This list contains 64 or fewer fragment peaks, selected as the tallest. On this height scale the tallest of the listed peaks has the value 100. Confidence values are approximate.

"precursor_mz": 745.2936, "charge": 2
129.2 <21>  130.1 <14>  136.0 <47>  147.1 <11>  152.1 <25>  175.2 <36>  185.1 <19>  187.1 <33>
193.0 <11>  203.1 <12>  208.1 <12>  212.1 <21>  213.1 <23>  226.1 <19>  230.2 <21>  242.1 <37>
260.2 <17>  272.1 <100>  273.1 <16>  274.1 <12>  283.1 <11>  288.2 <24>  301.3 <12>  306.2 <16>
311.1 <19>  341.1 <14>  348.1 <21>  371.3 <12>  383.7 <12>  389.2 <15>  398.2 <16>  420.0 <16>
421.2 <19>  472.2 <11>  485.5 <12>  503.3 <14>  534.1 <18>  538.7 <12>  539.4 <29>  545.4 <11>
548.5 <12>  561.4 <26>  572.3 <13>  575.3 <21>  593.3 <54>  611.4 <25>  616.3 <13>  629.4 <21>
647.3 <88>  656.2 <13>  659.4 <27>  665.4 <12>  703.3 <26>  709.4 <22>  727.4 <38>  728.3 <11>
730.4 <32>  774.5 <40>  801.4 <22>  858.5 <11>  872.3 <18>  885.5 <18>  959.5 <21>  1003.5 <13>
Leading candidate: DSGETQASSSTS(ph)PR, probability 0.90 or DSGETQASSS(ph)TSPR, probability 0.05
The site of the modification is ambiguous.
Modifications: phosphorylation on S12 | Mass error: -0.2 ppm | Share of listed intensity explained: 30% | Protein match: Non-homologous end-joining factor 1 (Nhej1, Q3KNJ2) | Species: Mus musculus | Precursor neutral mass: 1488.573 Da | Order taken from the database: D1-S2, T5-Q6, S8-S12, P13-R14
Peak identities (best match):
175.2 → y(1) or a(2)
185.1 → b(2)-H2O
203.1 → b(2)
242.1 → b(3)-H2O
260.2 → b(3)
272.1 → y(2)
341.1 → y(3)-H3PO4
371.3 → b(4)-H2O
389.2 → b(4)
421.2 → y(3)-H2O
472.2 → b(5)-H2O
616.3 → y(6)-H3PO4
703.3 → y(7)-H3PO4
774.5 → y(8)-H3PO4
801.4 → y(7)
872.3 → y(8)
1003.5 → y(10)-H3PO4

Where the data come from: The sample was taken from Mus musculus. These spectra were measured on Orbitrap Fusion Lumos. MS2 resolution: low (0.5 m/z tolerance).